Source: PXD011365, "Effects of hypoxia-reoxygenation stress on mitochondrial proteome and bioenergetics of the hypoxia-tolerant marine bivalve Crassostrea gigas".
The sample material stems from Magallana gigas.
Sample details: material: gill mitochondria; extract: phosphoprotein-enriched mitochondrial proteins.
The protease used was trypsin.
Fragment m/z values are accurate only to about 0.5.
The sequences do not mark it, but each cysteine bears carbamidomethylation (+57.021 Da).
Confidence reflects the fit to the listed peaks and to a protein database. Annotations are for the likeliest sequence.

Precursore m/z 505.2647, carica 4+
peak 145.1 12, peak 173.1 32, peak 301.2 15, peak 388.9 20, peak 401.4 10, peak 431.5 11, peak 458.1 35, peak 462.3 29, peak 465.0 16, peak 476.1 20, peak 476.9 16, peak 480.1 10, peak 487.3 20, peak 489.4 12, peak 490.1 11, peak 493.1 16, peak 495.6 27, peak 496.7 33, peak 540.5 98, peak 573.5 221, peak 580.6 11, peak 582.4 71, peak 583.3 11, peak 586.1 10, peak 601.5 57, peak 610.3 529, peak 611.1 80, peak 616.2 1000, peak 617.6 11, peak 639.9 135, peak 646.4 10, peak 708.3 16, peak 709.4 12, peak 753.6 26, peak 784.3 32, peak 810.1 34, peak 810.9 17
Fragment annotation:
- 616.2: y15 3+
- 610.3: y15-H2O 3+ or y15-NH3 3+
- 573.5: y14 3+ or y9-H2O 2+
- 639.9: y16 3+
- 540.5: y13 3+
- 582.4: y9 2+
- 810.1: y13 2+
- 173.1: b2
- 753.6: y12 2+
Potential peptides:
* TAQVLITKPDFFHEESR - 99%
Chemical formula: C91H140N24O28 | Precursor mass error: +1.4 ppm | Intensity explained: 79% | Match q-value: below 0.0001 | Neutral mass: 2017.030 Da | Residues whose order the peaks leave open: Q3-V4, I6-K8, P9-R17